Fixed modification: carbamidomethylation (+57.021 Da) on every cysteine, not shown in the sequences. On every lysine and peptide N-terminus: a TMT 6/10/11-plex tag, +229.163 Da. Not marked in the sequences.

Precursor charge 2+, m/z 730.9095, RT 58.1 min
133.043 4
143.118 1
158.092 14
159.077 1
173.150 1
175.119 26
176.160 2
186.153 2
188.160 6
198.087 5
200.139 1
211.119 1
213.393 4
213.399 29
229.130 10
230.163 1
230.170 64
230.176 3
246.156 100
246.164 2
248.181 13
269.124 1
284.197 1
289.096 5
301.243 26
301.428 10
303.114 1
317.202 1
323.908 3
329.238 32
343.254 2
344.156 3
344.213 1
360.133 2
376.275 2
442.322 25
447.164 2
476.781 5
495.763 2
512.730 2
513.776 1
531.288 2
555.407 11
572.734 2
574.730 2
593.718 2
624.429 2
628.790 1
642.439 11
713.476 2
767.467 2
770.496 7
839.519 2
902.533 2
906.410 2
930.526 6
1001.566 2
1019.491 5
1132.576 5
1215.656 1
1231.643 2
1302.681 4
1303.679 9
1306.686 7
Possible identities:
- VLLSAGCAVDAR, secure
Theoretical neutral mass: 1459.8020 Da
Precursor mass error: +1.7 ppm
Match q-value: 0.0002
From protein: E3 ubiquitin-protein ligase MIB2 (Mib2, Q8R516)
Residues: 532-543
Order not shown by the fragments: V9-D10
Peak annotations: {"C(cam) immonium": 133.043, "y1-NH3": 158.092, "internal-SA": 159.077, "y1": 175.119, "y2-NH3": 229.130, "intact tag": 230.170, "y2": 246.156, "internal-AGC": 289.096, "a1": 301.243, "b1": 329.238, "y3-NH3": 344.156, "internal-AGCA": 360.133, "b2": 442.322, "y5": 531.288, "b3": 555.407, "b4-H2O": 624.429, "b4": 642.439, "b5": 713.476, "b6": 770.496, "a7": 902.533, "y9": 906.410, "b7": 930.526, "b8": 1001.566, "y10": 1019.491, "y11": 1132.576, "b10": 1215.656}

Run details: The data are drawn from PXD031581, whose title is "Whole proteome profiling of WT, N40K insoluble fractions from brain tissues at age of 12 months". Organism(s): Mus musculus. Sample details: run type: fraction series; material: hippocampus; time: 12 months of age; extract: RIPA-insoluble fraction (8 M urea, 2% SDS); tmt mix: wild type and N40K transgenic; fraction: 25. Digestion: trypsin. Spectra from Q Exactive HF, fragmentation method HCD.